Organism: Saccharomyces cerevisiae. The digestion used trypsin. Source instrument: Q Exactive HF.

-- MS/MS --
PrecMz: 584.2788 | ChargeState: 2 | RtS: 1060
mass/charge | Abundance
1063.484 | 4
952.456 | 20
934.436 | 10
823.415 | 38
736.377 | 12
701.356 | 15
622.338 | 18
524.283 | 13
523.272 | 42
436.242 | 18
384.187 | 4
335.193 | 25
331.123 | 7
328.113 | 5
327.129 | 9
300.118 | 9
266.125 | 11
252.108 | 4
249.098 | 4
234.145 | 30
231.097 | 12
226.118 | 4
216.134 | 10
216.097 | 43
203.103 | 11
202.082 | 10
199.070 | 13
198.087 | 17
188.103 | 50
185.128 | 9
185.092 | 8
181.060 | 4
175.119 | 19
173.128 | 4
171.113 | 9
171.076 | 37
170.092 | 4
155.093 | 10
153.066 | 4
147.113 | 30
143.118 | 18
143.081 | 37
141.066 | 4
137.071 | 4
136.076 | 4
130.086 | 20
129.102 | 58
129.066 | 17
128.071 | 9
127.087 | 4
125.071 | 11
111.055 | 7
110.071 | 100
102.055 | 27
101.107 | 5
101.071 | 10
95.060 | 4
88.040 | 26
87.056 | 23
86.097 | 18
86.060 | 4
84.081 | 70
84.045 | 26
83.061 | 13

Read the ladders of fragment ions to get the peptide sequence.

From precursor m/z 584.2788 and charge 2+, the neutral mass comes to 1166.543 Da.

y ions: C-terminus first, starting mass water plus a proton (19.018):
y1 147.113: +128.095 = K
y2 234.145: +87.032 = S
y3 335.193: +101.048 = T
y4 436.242: +101.049 = T
y5 523.272: +87.030 = S
y6 622.338: +99.066 = V
y7 736.377: +114.039 = N
y8 823.415: +87.038 = S
y9 952.456: +129.041 = E
From: last y ion; to: whole peptide (MH+); difference: 215.09 = a gap that fits N + T, or Q + S (order open)

Putting the steps together: <215.09>ESNVSTTSK. This is not a full sequence.

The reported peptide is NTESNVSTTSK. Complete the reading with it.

The gap of 215.09 is NT, calculated 215.091.
Calculated mass 1166.542 Da; observed 1166.543 Da.

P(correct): 0.99
Ions assigned:
y1 147.11
y2 234.15
y3 335.19
y4 436.24
y5 523.27
y6 622.34
y7 736.38
y8 823.42
y9 952.46
b2 216.10
y1-18 129.10
y1-17 130.09
y2-18 216.13
y9-18 934.44
b2-18 198.09
b2-17 199.07
b3-18 327.13
b3-17 328.11
a1 87.06
a2 188.10
internal ESN 331.12
imm. E-18 84.05
imm. K-17 84.08
imm. K 101.11
imm. E 102.06